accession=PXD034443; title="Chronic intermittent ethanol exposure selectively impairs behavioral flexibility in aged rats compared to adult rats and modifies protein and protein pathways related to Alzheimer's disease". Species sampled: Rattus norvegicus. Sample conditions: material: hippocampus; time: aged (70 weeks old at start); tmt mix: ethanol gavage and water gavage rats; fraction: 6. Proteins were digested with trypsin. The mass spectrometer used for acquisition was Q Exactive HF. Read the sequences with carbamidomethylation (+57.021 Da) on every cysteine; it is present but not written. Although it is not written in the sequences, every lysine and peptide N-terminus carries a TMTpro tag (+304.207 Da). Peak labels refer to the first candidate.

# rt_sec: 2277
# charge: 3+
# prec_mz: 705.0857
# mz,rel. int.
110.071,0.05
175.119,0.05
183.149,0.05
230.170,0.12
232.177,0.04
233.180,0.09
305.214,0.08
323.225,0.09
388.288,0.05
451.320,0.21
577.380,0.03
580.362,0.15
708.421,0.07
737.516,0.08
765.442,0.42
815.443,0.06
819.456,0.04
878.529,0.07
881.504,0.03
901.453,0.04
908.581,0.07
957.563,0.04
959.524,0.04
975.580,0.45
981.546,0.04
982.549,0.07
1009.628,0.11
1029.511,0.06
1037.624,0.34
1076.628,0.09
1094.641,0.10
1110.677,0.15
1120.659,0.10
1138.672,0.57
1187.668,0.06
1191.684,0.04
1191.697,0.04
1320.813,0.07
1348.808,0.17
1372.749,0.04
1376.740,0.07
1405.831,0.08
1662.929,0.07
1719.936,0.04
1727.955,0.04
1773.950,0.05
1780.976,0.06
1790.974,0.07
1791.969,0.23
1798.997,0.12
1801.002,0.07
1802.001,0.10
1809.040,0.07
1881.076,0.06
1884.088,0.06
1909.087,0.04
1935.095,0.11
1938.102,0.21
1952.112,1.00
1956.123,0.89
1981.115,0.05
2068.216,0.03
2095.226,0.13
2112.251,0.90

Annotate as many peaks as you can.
{"intact tag": 305.214, "y1": 451.320, "y2": 580.362, "y3": 708.421, "b1": 737.516, "y4": 765.442, "y5": 878.529, "b3": 908.581, "y6-H2O": 957.563, "y6": 975.580, "a4": 1009.628, "b4": 1037.624, "y7": 1076.628, "a5": 1110.677, "b5-H2O": 1120.659, "b5": 1138.672, "y8-H2O": 1187.668, "a7": 1320.813, "b7": 1348.808, "y10": 1376.740, "b8": 1405.831, "b10": 1662.929}

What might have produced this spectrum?
KGNETPLGQEK, probability 99%

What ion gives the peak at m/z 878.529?
The ion at m/z 878.529 is y5, corresponding to the last 5 residues (LGQEK), charge 1+.